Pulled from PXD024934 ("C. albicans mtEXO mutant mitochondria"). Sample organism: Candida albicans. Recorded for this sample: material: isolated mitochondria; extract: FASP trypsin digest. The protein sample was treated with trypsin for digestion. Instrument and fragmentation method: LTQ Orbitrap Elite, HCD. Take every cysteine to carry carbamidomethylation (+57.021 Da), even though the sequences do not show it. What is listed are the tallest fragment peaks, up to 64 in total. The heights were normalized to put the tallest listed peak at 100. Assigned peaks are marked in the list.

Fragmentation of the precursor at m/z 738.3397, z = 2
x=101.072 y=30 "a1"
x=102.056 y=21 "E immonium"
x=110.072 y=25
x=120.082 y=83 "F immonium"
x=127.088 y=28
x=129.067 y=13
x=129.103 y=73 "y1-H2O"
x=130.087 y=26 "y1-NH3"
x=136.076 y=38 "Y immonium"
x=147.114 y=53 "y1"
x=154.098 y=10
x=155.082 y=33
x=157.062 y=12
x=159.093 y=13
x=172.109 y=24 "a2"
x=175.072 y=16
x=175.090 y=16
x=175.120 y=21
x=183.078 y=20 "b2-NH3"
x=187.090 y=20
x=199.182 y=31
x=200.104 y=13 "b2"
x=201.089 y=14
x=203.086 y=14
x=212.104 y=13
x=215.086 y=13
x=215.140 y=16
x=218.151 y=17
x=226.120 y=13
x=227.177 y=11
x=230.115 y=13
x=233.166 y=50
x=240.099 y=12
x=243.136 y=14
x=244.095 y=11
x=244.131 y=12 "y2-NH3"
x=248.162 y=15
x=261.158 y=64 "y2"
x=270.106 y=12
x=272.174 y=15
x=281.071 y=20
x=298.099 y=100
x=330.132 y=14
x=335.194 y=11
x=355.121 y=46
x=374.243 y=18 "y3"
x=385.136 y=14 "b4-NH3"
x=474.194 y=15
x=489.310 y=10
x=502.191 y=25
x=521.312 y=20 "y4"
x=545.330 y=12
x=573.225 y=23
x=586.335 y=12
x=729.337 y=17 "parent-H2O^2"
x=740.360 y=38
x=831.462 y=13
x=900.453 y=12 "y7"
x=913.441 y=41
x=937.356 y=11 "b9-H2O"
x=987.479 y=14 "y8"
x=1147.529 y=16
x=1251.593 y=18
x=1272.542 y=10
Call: QADSSSSYEFLNK (99%)
PTMs: none | Chemical formula: C63H94N16O25 | Share of listed intensity explained: 38% | Cleavages seen: 7 of 12 | Source protein: Chaperone ATPase (HSP104, A0A1D8PTP9) | Measured neutral mass: 1474.665 Da